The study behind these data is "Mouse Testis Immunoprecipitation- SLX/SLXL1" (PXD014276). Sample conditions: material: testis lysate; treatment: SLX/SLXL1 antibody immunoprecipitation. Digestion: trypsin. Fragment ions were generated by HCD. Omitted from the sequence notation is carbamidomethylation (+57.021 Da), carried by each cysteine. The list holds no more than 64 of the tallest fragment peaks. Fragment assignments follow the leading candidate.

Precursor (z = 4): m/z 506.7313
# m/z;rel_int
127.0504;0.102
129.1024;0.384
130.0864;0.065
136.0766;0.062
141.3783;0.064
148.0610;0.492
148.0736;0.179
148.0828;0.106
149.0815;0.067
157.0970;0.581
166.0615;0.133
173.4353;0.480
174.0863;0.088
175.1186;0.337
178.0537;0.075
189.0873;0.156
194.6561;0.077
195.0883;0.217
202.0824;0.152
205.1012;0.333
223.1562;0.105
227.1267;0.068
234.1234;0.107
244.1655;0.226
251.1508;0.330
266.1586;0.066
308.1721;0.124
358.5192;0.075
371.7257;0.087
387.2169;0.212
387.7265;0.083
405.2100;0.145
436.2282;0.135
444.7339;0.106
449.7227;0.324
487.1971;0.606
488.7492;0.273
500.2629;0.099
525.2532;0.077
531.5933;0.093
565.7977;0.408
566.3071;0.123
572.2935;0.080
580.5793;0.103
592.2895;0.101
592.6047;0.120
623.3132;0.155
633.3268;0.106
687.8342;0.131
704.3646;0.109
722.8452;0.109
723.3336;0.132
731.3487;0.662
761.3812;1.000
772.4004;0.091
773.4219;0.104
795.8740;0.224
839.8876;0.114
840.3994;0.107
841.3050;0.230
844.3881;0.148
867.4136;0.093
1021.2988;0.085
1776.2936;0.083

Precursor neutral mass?
2022.896 Da, which is the difference m/z − 1.00728 multiplied by 4.

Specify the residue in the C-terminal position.
R = arginine.

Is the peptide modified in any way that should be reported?
None to report.

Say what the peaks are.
{"175.1186": "y1 +R", "773.4219": "y6", "387.2169": "y6^2", "444.7339": "y7^2 +D", "565.7977": "y9^2 +NK", "623.3132": "y10^2 +D", "687.8342": "y11^2 +E", "731.3487": "y12^2 +S", "795.8740": "y13^2 +E", "500.2629": "y8-17^2", "722.8452": "y12-17^2", "205.1012": "a2"}

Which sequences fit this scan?
TMNSESEDNKDIAEERR (0.99)

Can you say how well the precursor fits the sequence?
With a calculated m/z of 506.7301, the error comes to +2.4 ppm.

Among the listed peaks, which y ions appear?
y1, y6, y7, y9, y10, y11, y12 and y13.

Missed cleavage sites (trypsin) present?
Count: 2. Location: after K10 and R16.